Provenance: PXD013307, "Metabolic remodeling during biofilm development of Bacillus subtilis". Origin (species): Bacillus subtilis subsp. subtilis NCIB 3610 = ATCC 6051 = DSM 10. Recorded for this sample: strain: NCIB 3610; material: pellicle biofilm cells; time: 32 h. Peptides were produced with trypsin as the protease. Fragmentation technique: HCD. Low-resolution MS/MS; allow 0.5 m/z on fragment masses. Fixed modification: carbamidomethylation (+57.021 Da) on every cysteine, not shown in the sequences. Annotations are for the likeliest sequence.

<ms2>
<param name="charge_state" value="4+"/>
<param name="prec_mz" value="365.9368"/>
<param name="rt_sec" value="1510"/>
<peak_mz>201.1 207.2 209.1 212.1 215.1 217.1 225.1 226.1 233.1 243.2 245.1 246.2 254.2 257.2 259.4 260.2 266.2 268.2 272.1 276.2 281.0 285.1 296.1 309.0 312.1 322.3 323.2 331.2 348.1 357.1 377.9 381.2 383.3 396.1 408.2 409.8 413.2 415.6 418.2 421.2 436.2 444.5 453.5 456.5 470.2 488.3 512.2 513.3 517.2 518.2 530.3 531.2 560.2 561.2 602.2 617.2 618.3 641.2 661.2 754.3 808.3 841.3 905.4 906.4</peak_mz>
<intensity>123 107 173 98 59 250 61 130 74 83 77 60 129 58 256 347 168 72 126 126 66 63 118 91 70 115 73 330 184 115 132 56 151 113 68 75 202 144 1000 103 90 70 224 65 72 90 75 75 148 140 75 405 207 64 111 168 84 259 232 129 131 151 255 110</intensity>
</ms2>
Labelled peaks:
276.2 y(2) +TR
413.2 y(3) +H
207.2 y(3)^2
560.2 y(4) +F
661.2 y(5) +T
331.2 y(5)^2
808.3 y(6) +F
905.4 y(7) +P
517.2 y(8)^2 +K
217.1 b(2) +TD
561.2 y(4) M+1
906.4 y(7) M+1
Interpretation: TDPNKPFTFHTR
How sure: very high
Monoisotopic mass: 1459.7208 Da
Matched intensity: 23%
Backbone bonds with an ion: 8 of 11
Protein: Polyketide synthase PksR (pksR, O31784)
Protein positions: 479-490
Observed mass: 1459.718 Da
Stretches of unproven order: T1-D2, P3-N4, T11-R12